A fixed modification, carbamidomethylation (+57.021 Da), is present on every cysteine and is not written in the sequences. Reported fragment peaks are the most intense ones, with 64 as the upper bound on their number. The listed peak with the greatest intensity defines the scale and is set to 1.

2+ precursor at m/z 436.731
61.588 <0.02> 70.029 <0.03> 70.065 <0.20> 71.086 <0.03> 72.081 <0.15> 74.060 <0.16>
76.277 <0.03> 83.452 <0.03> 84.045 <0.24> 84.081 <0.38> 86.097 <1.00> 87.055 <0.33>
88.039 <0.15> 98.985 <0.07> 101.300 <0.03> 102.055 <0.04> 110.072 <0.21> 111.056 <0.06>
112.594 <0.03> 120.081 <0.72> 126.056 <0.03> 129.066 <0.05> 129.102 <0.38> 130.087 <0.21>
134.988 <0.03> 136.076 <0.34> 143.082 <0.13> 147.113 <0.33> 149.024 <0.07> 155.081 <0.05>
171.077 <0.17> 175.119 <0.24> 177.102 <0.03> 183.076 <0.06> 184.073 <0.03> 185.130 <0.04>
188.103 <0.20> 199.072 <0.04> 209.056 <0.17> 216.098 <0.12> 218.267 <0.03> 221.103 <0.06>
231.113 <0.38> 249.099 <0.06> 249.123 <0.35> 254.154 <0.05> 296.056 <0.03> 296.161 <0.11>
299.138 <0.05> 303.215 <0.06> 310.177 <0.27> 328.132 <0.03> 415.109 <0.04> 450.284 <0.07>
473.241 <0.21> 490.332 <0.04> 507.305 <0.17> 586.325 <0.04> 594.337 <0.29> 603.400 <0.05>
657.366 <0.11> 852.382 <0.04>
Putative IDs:
- NTAIYYK: 98%
PTMs: none
Formula: C41H61N9O12
Share of listed intensity explained: 45%
Bond coverage: 5 of 6
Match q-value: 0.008
Organism: Helicobacter pylori
Precursor neutral mass: 871.447 Da
Peak labels:
- 74.06: T immonium
- 84.08: K-NH3 immonium
- 86.10: L/I immonium
- 87.06: a1
- 129.10: y1-H2O
- 130.09: y1-NH3
- 136.08: Y immonium
- 147.11: y1
- 188.10: a2
- 199.07: b2-NH3
- 216.10: b2
- 310.18: y2
- 473.24: y3
- 586.33: y4
- 657.37: y5

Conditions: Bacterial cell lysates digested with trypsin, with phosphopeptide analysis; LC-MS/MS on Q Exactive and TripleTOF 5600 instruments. Protease used: trypsin.